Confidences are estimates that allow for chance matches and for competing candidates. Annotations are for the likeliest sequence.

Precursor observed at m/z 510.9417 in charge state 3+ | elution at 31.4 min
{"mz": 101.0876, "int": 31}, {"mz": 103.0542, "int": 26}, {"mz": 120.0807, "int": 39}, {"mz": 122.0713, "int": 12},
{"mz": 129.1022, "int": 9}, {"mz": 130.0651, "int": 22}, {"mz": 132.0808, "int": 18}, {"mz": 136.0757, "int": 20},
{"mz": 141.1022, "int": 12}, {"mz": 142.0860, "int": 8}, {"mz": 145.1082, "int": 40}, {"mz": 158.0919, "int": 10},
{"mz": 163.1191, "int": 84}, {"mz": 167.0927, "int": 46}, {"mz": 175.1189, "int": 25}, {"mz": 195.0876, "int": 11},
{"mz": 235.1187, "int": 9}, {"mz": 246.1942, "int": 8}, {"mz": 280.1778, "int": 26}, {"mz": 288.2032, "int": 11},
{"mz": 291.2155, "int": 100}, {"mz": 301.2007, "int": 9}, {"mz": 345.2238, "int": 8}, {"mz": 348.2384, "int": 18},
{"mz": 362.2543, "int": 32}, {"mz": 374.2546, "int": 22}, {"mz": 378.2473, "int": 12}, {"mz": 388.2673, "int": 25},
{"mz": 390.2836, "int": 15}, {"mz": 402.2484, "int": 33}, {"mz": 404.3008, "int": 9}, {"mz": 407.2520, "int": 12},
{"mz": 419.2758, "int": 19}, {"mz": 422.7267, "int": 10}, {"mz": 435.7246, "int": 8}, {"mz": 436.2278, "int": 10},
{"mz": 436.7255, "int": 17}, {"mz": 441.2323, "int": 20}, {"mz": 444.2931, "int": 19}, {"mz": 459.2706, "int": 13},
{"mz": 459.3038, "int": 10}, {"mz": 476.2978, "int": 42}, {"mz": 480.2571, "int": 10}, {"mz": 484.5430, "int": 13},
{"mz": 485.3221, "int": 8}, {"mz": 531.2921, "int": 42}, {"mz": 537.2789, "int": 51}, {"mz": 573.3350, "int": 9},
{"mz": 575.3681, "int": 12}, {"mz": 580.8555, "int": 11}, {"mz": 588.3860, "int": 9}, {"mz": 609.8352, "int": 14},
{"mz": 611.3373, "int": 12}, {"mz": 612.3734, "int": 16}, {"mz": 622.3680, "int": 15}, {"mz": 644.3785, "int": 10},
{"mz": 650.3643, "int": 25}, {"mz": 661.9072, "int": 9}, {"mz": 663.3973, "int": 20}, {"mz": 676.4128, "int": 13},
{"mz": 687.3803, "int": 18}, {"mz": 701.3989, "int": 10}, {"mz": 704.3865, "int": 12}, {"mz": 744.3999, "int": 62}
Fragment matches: 175.12 is y1 +R; 345.22 is y3 +LG; 444.29 is y4 +V; 573.34 is y5 +E; 687.38 is y6 +N; 744.40 is y7 +G; 441.23 is y8^2+ +H; 480.26 is b3 +[iTRAQ4plex]-YTA; 537.28 is b4 +G; 650.36 is b5 +I; 422.73 is b7^2+ +HG; 158.09 is y1-NH3; 280.18 is a1; 622.37 is a5; 136.08 is Imm-Y; 145.11 is tag ion
Call: [iTRAQ4plex]-YTAGIHGNEVLGR, 0.99
Monoisotopic mass: 1529.8072 Da; Mass error: -2.6 ppm; Intensity explained: 28%; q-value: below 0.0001; Observed mass: 1529.803 Da; Stretches of unproven order: Y1-A3, L11-G12

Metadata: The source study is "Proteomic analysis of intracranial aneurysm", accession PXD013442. Source species: Homo sapiens. Experimental condition: material: brain vessel tissue; groups in itraq mix: control and three intracranial aneurysm subgroups (pooled). enzyme=trypsin. These are HCD spectra acquired on LTQ Orbitrap.